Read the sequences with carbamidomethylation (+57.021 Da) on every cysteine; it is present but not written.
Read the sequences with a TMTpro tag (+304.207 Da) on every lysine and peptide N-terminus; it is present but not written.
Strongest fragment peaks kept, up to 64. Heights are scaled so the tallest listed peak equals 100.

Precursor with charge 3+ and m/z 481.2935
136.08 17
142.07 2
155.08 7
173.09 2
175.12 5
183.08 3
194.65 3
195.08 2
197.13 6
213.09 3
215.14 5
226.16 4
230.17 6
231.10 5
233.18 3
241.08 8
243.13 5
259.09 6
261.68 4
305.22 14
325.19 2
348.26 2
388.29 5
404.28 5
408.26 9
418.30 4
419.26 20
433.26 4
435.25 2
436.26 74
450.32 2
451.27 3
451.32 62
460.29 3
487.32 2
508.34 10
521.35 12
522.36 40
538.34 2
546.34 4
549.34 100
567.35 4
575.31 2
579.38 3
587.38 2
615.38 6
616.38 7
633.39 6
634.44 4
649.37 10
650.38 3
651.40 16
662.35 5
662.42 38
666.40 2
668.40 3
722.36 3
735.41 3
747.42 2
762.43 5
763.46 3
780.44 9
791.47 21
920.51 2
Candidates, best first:
1. MIIEEAK (60%)
2. MLLEEAK (35%)
These differ only by I and L, which have the same mass.
Neutral mass: 1440.859 Da
Fragment matches under the best match: y1 451.32, y1++ 226.16, y2 522.36, y2++ 261.68, y3 651.40, y4 780.44, b1 436.26, b2 549.34, b3 662.42, b4 791.47, b5 920.51, y3-H2O 633.39, y4-H2O 762.43, a1 408.26, a2 521.35, internal-IE-CO 215.14, internal-EE-CO 231.10, internal-EE-H2O 241.08, internal-IE 243.13, internal-EE 259.09, intact tag 305.22

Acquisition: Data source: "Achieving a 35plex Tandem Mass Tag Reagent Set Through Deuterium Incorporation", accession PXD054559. This one is from Homo sapiens. The sample: material: cells. enzyme=trypsin. For these spectra the fragmentation method was HCD.